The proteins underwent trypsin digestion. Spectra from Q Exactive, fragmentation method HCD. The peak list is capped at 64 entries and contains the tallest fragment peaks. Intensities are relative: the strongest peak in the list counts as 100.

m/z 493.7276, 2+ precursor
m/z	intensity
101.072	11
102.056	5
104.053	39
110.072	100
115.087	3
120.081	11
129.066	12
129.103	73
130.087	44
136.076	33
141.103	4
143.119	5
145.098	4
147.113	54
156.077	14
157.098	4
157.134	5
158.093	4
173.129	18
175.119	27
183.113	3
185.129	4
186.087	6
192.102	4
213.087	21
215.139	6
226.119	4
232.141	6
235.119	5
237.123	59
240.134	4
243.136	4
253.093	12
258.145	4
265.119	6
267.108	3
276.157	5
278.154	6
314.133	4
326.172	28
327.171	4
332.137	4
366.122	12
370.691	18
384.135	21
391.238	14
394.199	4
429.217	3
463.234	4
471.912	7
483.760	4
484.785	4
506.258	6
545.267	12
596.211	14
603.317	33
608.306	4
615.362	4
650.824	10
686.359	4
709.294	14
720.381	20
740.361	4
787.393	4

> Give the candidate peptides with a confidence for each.
MDHPDLMK [0.99]

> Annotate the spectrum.
110.072  immonium H
129.103  y1-H2O
147.113  y1
130.087  y1-NH3
104.053  immonium M
603.317  y5
326.172  internal PDL
384.135  b3
213.087  internal PD
370.691  y6 2+
596.211  b5
391.238  y3
709.294  b6
366.122  b3-H2O
253.093  internal DH
278.154  y2
506.258  y4
235.119  internal HP
740.361  y6